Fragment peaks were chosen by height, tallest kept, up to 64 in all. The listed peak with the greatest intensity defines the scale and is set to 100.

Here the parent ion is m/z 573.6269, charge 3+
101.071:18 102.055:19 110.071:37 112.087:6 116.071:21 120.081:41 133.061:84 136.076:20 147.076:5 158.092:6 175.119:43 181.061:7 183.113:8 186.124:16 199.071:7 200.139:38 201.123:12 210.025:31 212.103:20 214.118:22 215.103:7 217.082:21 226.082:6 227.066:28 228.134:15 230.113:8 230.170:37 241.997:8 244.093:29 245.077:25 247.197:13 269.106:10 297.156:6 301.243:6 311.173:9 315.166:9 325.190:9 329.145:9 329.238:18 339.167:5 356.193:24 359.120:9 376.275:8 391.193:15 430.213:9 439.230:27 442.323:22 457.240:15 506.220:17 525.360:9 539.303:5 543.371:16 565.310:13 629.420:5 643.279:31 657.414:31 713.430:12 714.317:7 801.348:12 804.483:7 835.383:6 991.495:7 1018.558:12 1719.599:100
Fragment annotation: 110.071 [H immonium]; 112.087 [R-NH3 immonium]; 120.081 [F immonium]; 158.092 [y1-NH3]; 175.119 [y1]; 230.170 [tag ion]; 301.243 [a1]; 329.238 [b1]; 391.193 [y3]; 442.323 [b2]; 506.220 [y4]; 525.360 [b3-H2O]; 543.371 [b3]; 629.420 [a4]; 643.279 [y5]; 657.414 [b4]; 714.317 [y6]; 801.348 [y7]; 804.483 [b5]
Rank 1: [TMT6plex]-VITNFNSAHDTDR
Conf.: firm, 99%
Theoretical neutral mass: 1717.8587 Da
Precursor mass error: +0.1 ppm
Stretches of unproven order: T11-D12

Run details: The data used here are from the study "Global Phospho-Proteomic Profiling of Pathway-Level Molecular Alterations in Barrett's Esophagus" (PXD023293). The analysed material came from Homo sapiens. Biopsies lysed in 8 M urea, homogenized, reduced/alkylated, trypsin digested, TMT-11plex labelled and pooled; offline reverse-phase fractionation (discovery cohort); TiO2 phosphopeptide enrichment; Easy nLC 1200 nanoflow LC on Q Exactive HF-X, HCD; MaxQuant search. Experimental condition: material: esophageal biopsy; multiplexed: Barrett's esophagus, paired adjacent normal and non-Barrett's control biopsies. Protease: trypsin. The data come from Q Exactive HF-X. The software merged each recognised isotope cluster into one peak at charge 1.